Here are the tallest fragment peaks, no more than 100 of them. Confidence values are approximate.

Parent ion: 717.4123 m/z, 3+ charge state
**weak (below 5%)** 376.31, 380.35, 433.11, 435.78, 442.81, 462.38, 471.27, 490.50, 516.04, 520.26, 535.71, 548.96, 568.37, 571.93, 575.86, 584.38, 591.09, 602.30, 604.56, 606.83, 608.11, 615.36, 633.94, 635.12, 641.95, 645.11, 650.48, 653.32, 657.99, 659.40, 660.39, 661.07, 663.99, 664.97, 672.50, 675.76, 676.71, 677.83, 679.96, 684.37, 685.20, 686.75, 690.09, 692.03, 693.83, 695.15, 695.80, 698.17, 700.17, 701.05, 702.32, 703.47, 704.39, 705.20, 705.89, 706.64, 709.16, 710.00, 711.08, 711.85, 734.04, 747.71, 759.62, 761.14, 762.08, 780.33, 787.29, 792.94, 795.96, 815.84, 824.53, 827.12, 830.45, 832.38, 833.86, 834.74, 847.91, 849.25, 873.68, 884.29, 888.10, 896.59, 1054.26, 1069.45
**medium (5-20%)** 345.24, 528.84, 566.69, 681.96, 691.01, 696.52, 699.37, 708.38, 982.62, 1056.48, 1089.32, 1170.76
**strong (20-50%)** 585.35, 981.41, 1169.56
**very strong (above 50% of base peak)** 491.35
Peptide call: (tmt)-GNIINEADIPPPVASGK(tmt) 99%
Elemental formula: C90[13C]8H162N22[15N]2O29
Calculated monoisotopic mass: 2149.2149 Da
Matched intensity: 47%
Backbone bonds with an ion: 5 of 16
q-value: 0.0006
Neutral mass: 2149.215 Da
Residues the ladder does not order: G1-D8, P12-A14, S15-G16
What each peak is: {"y1": 376.31, "y8(2+)": 491.35, "y3": 520.26, "b8(2+)": 528.84, "b9(2+)": 585.35, "y12-H2O(2+)": 696.52, "y6": 787.29, "y8": 981.41, "b8": 1056.48, "b9": 1169.56, "b9+i": 1170.76}

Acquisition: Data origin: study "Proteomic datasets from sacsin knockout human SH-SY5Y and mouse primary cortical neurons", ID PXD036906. Sample from Mus musculus. Proteins were proteolysed with trypsin. The experiment used CID for fragmentation. The fragment scans are low resolution (about ±0.5 m/z).